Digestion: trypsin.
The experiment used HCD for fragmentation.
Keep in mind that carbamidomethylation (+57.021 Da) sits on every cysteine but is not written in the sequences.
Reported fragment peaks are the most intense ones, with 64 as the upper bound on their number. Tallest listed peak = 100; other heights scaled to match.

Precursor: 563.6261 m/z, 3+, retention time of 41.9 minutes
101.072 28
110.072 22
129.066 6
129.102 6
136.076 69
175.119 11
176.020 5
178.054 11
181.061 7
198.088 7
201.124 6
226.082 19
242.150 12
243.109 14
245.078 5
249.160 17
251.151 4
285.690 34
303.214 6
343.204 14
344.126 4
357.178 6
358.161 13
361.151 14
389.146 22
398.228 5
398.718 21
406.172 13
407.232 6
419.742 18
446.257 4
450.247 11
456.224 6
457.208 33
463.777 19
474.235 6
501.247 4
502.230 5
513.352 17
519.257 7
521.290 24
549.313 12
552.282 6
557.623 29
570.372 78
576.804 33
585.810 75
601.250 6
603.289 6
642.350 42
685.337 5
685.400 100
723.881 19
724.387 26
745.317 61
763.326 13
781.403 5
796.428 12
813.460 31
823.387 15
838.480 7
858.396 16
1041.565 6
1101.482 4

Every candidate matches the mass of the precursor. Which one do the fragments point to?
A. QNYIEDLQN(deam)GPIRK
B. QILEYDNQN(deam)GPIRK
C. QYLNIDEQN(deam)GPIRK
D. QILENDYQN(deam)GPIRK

Final answer: A, QNYIEDLQN(deam)GPIRK. The number of matched b and y ions is 18 for A, 10 for B, 10 for C and 10 for D.

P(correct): 99%
Marked peaks: 303.214 y2, 513.352 y4, 570.372 y5, 285.690 y5++, 685.400 y6, 343.204 y6++, 813.460 y7, 407.232 y7++, 463.777 y8++, 1041.565 y9, 521.290 y9++, 585.810 y10++, 642.350 y11++, 723.881 y12++, 243.109 b2, 406.172 b3, 519.257 b4, 763.326 b6, 129.102 y1-H2O, 796.428 y7-NH3, 398.718 y7-NH3++, 576.804 y10-H2O++, 226.082 b2-NH3, 389.146 b3-NH3, 501.247 b4-H2O, 502.230 b4-NH3, 745.317 b6-H2O, 858.396 b7-H2O, 1101.482 b9-H2O, 101.072 a1, 557.623 parent-H2O+++, 242.150 internal-LQ, 245.078 internal-ED, 357.178 internal-DLQ, 358.161 internal-IED, 136.076 immonium Y, 724.387 y12++ isotope